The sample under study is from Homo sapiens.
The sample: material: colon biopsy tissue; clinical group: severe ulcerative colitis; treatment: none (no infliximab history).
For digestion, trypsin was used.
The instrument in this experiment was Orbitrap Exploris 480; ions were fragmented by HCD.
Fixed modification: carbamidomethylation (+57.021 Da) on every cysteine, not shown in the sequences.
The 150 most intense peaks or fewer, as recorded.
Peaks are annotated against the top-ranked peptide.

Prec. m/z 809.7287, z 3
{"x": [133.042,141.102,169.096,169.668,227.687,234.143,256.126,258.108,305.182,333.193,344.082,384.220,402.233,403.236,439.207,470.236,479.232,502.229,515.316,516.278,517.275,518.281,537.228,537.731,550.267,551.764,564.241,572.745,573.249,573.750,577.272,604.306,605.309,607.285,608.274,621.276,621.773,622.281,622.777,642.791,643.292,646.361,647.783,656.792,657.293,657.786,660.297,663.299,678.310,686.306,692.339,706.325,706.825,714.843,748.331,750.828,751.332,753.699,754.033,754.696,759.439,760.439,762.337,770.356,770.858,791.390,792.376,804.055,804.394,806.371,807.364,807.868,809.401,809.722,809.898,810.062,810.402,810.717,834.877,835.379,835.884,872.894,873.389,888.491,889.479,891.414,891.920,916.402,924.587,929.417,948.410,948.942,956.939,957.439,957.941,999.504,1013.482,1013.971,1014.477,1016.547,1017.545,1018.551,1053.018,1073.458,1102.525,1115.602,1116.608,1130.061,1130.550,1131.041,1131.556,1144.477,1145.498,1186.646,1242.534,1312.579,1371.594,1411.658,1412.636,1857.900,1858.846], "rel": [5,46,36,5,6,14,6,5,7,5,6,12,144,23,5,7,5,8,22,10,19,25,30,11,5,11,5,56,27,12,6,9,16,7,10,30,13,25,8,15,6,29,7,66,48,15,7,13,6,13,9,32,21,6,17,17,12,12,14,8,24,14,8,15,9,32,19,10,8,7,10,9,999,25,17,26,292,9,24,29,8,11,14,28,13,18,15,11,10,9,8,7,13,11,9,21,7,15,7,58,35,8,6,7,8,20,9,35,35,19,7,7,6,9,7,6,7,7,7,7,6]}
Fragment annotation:
a2 141.10
b2 169.10
y2 234.14
internal PAS 256.13
internal QE 258.11
y3 305.18
y4-H2O 384.22
y4 402.23
y4 M+1 403.24
internal PGFH 439.21
b5 470.24
internal QEIM 502.23
y5 515.32
b13++ 621.28
b13++ M+1 621.77
y6 646.36
b14-H2O++ 647.78
b14++ 656.79
b14++ M+1 657.29
b15++ 706.33
b15++ M+1 706.83
y22+++ 753.70
y22+++ M+1 754.03
y7 759.44
y7 M+1 760.44
b16++ 770.36
b16++ M+1 770.86
precursor-NH3+++ 804.06
precursor-NH3+++ M+1 804.39
b17++ 834.88
b17++ M+1 835.38
b17++ M+2 835.88
y8 888.49
b18++ 891.41
b18++ M+1 891.92
b9 916.40
b19++ 956.94
b19++ M+1 957.44
b19++ M+2 957.94
y9-NH3 999.50
b20++ 1013.48
y9 1016.55
y9 M+1 1017.55
y9 M+2 1018.55
y20++ 1053.02
y10 1115.60
y10 M+1 1116.61
y22++ 1130.06
y11 1186.65
b14 1312.58
b15 1411.66
Assignment: PAPGFHHGDGPGNAVQEIMIPASK
Conf.: 99%
PTMs: none
Chemical formula: C107H163N31O32S
Precursor error: -6.5 ppm
Share of listed intensity explained: 33%
From protein: Far upstream element-binding protein 1 (FUBP1, Q96AE4)
Observed mass: 2426.164 Da